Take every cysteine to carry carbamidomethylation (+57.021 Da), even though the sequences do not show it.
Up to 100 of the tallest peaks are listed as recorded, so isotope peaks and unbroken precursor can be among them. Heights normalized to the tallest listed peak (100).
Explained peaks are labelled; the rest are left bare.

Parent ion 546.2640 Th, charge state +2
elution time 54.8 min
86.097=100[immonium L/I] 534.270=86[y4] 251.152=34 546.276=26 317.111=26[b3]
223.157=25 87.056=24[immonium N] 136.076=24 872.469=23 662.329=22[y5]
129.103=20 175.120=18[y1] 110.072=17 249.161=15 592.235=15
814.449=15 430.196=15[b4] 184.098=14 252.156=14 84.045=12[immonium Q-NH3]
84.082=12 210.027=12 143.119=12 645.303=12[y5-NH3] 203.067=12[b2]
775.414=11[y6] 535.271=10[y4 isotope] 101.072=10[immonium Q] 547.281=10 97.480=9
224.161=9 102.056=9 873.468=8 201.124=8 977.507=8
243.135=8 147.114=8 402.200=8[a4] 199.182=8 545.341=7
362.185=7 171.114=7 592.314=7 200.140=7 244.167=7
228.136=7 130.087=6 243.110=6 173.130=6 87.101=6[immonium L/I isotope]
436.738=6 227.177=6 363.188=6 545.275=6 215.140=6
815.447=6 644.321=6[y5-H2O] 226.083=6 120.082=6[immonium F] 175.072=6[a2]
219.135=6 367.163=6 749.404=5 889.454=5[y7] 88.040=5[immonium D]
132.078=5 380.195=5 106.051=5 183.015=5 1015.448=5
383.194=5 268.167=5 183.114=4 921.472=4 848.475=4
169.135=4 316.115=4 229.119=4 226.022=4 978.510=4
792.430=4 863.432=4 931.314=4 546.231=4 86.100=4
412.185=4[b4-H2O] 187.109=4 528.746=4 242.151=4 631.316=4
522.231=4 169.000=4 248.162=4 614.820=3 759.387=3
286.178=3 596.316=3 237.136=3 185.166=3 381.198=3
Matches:
1. SDNLQPFDR, firm, 99%
Calculated monoisotopic mass: 1090.5043 Da; Intensity explained: 39%; Backbone bonds with an ion: 5 of 8; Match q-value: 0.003; Measured neutral mass: 1090.513 Da; Specificity: one end was not made by the enzyme

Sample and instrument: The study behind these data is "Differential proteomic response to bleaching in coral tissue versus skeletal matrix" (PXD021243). The sample: organism: Montipora capitata; material: skeletal matrix; treatment: non-bleached. The protease here was trypsin. The mass spectrometer used was Q Exactive, with HCD as the fragmentation method.